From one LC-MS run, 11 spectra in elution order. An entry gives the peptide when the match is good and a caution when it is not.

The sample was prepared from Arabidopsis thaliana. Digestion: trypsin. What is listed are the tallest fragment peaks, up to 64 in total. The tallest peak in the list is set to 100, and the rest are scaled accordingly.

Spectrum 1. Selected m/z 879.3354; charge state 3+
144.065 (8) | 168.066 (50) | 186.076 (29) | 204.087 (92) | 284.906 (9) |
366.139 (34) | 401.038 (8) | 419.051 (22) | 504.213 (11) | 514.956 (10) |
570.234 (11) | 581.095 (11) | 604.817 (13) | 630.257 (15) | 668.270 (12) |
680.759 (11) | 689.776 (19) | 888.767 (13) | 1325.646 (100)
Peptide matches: no peptide assigned

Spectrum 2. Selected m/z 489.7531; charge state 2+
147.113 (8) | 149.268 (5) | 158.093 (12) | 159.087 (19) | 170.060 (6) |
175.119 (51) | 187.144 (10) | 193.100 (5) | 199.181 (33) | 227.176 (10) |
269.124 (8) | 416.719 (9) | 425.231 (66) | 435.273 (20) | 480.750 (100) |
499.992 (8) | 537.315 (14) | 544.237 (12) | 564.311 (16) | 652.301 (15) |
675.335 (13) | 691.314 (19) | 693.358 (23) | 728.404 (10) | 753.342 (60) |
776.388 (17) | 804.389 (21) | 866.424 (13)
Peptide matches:
- EREEFLR - 0.95
Elemental formula: C42H67N13O14
Matched intensity: 59%
Bond coverage: 6 of 6
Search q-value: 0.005
Explained peaks: 158.093 -> y1-NH3, 175.119 -> y1, 269.124 -> b2-NH3, 416.719 -> y6-NH3^2+, 425.231 -> y6^2+, 435.273 -> y3, 480.750 -> parent-H2O^2+, 544.237 -> b4, 564.311 -> y4, 691.314 -> b5, 693.358 -> y5, 804.389 -> b6

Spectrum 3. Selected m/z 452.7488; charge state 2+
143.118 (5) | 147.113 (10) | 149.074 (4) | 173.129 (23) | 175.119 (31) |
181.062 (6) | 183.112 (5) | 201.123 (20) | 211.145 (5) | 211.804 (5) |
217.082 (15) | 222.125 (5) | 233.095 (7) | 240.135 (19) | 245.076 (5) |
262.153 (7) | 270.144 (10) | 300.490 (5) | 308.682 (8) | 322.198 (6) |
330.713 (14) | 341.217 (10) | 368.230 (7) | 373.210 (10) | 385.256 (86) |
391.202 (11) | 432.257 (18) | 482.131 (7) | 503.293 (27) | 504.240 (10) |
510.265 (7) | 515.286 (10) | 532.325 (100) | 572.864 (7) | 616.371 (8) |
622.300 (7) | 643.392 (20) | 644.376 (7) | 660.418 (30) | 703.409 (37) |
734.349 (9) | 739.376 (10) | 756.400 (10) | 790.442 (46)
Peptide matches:
- DEKFPLR - 0.60
- other - 0.40
Explained peaks: 175.119 -> y1, 211.145 -> int PL, 217.082 -> a2, 245.076 -> b2, 322.198 -> y5-NH3^2+, 330.713 -> y5^2+, 368.230 -> y3-NH3, 385.256 -> y3, 532.325 -> y4, 643.392 -> y5-NH3, 660.418 -> y5

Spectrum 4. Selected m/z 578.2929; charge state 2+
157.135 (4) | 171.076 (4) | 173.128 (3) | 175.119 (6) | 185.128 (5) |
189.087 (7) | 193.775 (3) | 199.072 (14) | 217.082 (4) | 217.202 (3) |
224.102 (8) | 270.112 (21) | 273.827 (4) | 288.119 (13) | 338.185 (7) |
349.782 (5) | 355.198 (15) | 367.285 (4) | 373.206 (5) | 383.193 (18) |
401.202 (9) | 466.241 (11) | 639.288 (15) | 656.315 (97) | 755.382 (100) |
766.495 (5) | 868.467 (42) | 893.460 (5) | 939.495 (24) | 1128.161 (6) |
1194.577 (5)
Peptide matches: no peptide assigned

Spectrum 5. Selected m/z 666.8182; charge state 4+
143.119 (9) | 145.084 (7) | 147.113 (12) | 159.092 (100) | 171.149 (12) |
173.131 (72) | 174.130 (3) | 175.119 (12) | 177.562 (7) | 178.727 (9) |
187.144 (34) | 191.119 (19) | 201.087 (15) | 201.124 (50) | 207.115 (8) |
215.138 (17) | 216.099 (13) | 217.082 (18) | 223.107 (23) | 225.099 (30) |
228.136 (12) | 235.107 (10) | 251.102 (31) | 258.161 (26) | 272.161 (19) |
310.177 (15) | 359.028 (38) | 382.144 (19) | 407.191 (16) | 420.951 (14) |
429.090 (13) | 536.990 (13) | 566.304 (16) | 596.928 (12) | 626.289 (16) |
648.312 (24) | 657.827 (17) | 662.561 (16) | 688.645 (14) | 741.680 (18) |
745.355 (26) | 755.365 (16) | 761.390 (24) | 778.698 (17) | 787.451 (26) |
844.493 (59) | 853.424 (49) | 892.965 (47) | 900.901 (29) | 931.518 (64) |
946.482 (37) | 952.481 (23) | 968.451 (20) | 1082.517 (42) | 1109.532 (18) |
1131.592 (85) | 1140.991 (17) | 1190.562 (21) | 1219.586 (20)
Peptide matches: no reliable match

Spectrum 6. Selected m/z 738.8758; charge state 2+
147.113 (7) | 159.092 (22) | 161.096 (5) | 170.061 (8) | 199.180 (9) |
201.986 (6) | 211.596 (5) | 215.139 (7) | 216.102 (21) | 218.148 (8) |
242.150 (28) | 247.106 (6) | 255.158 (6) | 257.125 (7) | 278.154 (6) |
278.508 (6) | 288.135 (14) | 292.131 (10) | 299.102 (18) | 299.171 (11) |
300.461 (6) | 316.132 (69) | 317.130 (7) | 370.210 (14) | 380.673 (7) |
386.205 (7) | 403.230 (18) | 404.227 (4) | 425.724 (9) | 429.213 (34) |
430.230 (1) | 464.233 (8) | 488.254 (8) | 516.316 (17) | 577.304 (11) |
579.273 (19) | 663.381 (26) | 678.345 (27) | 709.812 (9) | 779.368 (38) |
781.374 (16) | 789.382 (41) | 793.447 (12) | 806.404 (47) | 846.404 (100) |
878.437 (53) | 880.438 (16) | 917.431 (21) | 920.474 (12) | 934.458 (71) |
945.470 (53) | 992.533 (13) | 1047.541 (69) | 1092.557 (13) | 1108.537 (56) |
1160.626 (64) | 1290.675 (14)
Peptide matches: no reliable match
Part of the spectrum fits: WELLQQVDTSTR [z=2] - 316.132 -> b2, 429.213 -> b3, 579.273 -> y5, 678.345 -> y6, 806.404 -> y7, 934.458 -> y8, 1047.541 -> y9, 1160.626 -> y10

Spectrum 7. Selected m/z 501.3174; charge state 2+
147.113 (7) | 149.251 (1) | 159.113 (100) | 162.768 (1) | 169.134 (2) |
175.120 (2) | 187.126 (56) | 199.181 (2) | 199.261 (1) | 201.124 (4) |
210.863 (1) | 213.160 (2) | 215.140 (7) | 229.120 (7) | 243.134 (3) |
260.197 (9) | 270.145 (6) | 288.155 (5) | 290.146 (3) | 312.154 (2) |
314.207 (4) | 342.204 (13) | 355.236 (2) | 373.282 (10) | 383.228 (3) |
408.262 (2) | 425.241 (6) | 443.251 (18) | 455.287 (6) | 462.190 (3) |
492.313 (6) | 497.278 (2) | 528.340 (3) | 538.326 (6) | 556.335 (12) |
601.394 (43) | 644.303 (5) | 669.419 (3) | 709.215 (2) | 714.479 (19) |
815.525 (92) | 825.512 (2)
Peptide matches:
- SVTIVELIK - 0.90
Elemental formula: C46H84N10O14
Matched intensity: 75%
Bond coverage: 6 of 8
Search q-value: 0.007
Explained peaks: 147.113 -> y1, 159.113 -> a2, 201.124 -> int VT, 213.160 -> int IV, 215.140 -> int TI, 229.120 -> int VE, 243.134 -> int EL, 260.197 -> y2, 270.145 -> b3-H2O, 288.155 -> b3, 314.207 -> int VTI, 342.204 -> int IVE, 373.282 -> y3, 383.228 -> b4-H2O, 408.262 -> y7^2+, 443.251 -> int TIVE, 455.287 -> int IVEL, 492.313 -> parent-H2O^2+, 601.394 -> y5, 714.479 -> y6, 815.525 -> y7

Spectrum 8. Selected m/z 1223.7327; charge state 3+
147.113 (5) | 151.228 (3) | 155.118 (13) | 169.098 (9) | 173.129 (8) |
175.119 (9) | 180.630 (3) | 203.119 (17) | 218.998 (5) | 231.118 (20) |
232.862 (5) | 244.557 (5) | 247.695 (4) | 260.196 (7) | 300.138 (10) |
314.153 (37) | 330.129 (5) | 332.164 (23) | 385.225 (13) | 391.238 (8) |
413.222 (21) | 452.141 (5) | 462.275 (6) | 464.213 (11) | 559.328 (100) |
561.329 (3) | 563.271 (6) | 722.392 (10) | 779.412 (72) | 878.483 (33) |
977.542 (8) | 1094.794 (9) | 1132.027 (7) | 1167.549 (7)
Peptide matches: unknown

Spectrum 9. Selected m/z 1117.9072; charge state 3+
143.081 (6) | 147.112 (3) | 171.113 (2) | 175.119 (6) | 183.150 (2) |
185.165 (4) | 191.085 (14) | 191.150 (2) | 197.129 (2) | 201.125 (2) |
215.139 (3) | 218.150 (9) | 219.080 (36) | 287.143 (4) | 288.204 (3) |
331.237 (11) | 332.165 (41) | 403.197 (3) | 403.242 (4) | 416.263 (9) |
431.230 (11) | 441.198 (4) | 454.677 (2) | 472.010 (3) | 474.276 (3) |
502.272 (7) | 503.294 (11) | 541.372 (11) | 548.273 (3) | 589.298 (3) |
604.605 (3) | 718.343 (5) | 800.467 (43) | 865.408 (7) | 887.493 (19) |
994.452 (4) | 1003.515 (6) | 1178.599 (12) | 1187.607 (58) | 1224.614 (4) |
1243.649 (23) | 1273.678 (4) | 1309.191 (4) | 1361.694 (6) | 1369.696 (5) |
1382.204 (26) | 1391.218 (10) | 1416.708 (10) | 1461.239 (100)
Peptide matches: not identified

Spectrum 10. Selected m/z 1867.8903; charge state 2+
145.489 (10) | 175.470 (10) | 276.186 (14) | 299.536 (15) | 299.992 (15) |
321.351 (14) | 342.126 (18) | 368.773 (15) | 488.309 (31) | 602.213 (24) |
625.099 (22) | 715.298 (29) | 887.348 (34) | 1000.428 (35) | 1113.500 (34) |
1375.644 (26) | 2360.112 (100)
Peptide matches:
- DGLPEDMEILYVGSLSVDVDSNEQDDVAQILLDK - 0.60
- other - 0.40
Explained peaks: 488.309 -> y4, 602.213 -> int PEDME, 715.298 -> int PEDMEI, 887.348 -> b8, 1000.428 -> b9, 1113.500 -> b10, 1375.644 -> b12, 2360.112 -> y22

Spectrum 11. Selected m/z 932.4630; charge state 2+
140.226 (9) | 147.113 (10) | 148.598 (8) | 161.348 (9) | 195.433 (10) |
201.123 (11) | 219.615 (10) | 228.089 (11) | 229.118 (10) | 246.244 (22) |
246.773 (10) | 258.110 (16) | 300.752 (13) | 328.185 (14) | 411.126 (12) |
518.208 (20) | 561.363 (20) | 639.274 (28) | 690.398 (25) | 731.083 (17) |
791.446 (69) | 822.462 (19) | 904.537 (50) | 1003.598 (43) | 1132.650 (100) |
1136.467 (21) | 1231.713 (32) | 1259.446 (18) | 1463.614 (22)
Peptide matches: no confident match